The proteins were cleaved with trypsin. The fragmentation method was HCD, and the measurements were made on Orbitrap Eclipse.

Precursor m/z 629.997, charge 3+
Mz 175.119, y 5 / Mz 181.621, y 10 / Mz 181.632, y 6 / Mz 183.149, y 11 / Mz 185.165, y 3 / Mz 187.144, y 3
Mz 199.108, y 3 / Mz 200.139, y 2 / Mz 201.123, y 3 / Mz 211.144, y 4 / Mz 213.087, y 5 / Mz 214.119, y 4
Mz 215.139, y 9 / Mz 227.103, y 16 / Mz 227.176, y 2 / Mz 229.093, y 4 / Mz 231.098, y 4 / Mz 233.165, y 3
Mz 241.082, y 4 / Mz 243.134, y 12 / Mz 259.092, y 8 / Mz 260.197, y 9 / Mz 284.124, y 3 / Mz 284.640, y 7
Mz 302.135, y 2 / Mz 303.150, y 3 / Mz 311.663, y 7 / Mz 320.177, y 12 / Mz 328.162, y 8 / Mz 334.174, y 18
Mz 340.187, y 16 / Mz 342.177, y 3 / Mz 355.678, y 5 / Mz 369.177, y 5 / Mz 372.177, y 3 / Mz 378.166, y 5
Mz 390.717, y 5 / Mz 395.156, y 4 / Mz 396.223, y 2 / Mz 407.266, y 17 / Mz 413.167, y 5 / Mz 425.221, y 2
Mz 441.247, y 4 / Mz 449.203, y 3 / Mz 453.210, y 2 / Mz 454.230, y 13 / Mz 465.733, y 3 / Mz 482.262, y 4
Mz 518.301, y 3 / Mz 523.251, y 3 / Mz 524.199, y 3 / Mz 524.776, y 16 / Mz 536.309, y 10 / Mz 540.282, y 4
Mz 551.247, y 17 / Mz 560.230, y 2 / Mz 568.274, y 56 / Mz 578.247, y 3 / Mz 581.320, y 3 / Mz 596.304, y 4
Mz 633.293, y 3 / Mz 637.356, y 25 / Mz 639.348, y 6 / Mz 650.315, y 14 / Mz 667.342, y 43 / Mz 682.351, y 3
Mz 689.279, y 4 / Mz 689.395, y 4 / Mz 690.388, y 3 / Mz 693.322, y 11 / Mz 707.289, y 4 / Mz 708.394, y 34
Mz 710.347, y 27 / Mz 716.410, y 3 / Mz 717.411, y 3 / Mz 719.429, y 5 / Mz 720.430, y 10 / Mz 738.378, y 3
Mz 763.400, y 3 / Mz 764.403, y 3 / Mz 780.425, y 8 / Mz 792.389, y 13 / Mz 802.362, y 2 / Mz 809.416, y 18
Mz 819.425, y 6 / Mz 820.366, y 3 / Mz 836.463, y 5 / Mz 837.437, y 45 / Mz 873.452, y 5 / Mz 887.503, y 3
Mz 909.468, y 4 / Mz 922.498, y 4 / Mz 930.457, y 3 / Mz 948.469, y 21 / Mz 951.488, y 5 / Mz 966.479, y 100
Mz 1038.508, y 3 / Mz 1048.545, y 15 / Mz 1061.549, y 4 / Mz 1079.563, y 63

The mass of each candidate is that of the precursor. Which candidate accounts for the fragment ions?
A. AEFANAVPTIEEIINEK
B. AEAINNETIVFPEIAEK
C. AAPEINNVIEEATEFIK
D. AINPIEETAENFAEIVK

C - AAPEINNVIEEATEFIK.

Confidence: 99%
Annotated peaks:
260.197 y2
407.266 y3
536.309 y4
637.356 y5
708.394 y6
837.437 y7
966.479 y8
1079.563 y9
540.282 y9++
873.452 y15++
369.177 b4
482.262 b5
596.304 b6
710.347 b7
809.416 b8
922.498 b9
518.301 y4-H2O
690.388 y6-H2O
819.425 y7-H2O
948.469 y8-H2O
1061.549 y9-H2O
693.322 b7-NH3
792.389 b8-NH3
682.351 a7
199.108 int. PE-CO
213.087 int. TE-H2O
214.119 int. NV
215.139 int. EI-CO
227.103 int. PE
229.093 int. NN
231.098 int. TE
241.082 int. EE-H2O
243.134 int. EI
259.092 int. EE
284.124 int. EAT-H2O
302.135 int. EAT
328.162 int. NNV
340.187 int. PEI
342.177 int. INN
372.177 int. IEE
378.166 int. TEF
441.247 int. INNV
449.203 int. ATEF
454.230 int. PEIN
568.274 int. PEINN
667.342 int. PEINNV